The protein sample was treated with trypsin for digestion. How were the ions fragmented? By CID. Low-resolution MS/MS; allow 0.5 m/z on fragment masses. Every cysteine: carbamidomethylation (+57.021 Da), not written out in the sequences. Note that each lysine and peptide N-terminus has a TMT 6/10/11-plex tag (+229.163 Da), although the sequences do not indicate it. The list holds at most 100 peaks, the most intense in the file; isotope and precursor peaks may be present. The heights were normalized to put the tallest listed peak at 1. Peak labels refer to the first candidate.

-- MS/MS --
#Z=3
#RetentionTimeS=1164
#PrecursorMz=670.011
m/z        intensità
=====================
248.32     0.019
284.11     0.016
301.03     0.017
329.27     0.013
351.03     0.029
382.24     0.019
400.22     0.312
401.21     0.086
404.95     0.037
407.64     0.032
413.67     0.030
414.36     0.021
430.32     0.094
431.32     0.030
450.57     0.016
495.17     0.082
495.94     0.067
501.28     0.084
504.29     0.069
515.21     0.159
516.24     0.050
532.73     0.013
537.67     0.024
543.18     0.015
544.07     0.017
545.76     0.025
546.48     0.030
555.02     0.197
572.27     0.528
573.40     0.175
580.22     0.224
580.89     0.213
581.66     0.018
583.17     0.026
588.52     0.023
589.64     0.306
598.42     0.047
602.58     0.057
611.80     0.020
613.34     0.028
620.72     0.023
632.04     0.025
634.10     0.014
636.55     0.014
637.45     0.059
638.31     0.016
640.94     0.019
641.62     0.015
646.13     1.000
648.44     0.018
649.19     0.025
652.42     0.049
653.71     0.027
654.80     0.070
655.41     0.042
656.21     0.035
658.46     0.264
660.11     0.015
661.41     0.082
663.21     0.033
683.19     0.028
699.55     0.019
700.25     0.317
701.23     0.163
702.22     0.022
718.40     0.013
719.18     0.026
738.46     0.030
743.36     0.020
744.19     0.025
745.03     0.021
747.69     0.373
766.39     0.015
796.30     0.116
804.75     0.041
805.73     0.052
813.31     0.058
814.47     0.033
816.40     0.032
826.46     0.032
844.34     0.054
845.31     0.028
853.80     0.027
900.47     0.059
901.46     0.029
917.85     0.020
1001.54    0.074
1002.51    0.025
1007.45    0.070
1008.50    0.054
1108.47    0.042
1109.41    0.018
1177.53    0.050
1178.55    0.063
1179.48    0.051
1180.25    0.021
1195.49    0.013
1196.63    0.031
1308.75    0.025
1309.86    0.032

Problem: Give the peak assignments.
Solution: y3 +PQR at 400.22 | y4 +D at 515.21 | y5 +G at 572.27 | y6 +Q at 700.25 | y8 +SI at 900.47 | y9 +T at 1001.54 | y9++ at 501.28 | b2 +TV at 430.32 | b7 at 1007.45 | b8 +T at 1108.47 | b8++ at 555.02 | b9++ +S at 598.42 | b10 +I at 1308.75 | b10++ at 654.80 | b12++ +QG at 747.69 | b6-H2O at 826.46 | b9-H2O++ at 589.64 | b10-H2O++ at 646.13 | y3 13C at 401.21 | b2 13C at 431.32 | y4 13C at 516.24 | y5 13C at 573.40 | y6 13C at 701.23 | y8 13C at 901.46 | y9 13C at 1002.51 | b7 13C at 1008.50 | b8 13C at 1109.41

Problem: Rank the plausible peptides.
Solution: TVPESTYTSIQGDPQR
P(correct): 99%

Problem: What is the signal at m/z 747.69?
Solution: m/z 747.69 is labelled b12++, which refers to the first 12 residues (TVPESTYTSIQG), charge 2+.

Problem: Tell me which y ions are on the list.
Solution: y3, y4, y5, y6, y8 and y9.

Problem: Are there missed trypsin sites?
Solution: Zero.